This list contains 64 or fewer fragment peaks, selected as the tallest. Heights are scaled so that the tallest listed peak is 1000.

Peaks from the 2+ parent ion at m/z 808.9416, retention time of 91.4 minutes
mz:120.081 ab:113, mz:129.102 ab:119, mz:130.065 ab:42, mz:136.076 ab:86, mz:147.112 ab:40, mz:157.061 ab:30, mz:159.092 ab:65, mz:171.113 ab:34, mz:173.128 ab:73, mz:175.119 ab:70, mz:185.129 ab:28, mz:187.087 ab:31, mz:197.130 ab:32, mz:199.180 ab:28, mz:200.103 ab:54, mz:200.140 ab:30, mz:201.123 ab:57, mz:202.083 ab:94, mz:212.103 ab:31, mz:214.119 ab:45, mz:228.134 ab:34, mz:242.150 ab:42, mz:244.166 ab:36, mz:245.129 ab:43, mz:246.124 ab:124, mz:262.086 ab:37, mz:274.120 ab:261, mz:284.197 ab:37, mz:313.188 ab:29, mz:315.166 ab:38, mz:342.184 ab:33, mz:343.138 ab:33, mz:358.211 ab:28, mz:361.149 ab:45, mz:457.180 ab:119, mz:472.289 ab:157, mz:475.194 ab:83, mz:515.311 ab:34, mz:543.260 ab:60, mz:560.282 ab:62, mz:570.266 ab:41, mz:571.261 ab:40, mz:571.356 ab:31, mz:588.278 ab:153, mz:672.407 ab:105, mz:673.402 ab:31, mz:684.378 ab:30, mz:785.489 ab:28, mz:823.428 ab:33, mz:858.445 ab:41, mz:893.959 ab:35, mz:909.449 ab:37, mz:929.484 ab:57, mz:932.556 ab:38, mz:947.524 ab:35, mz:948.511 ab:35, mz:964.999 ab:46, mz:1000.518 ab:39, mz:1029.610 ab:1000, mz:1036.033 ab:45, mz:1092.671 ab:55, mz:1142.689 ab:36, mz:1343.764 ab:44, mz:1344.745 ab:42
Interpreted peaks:
ion	m/z
y1 +R	175.119
y4 +PLS	472.289
y5 +V	571.356
y6 +T	672.407
y7 +I	785.489
y8 +F	932.556
y9 +P	1029.610
y9^2+	515.311
y10 +I	1142.689
y12 +SN	1343.764
b2 +SW	274.120
b3 +S	361.149
b4 +N	475.194
b5 +I	588.278
y2-NH3	245.129
y3-NH3	358.211
b3-H2O	343.138
b4-H2O	457.180
b5-H2O	570.266
a2	246.124
a5	560.282
internal TV-CO	173.128
internal VP	197.130
internal NI-CO	200.140
internal TV	201.123
internal SN	202.083
internal NI	228.134
internal SNI	315.166
imm F	120.081
imm W	159.092
Top hit: SWSNIPFITVPLSR, near certain, 99%
Chemical formula: C76H117N19O20
Monoisotopic mass: 1615.8722 Da
Bond coverage: 10 of 13
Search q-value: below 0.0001
Protein's organism: Homo sapiens
Observed mass: 1615.869 Da
Order not shown by the fragments: S1-W2, P11-S13

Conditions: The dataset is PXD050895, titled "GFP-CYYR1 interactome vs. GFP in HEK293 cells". Derived from Homo sapiens. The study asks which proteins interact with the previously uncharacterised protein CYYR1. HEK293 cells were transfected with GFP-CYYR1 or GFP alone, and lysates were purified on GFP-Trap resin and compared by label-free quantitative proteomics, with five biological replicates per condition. Sample conditions: strain: HEK293; material: cell lysate; extract: GFP-Trap affinity pull-down. The sample was digested using trypsin. Instrument: Q Exactive HF-X (fragmentation by HCD).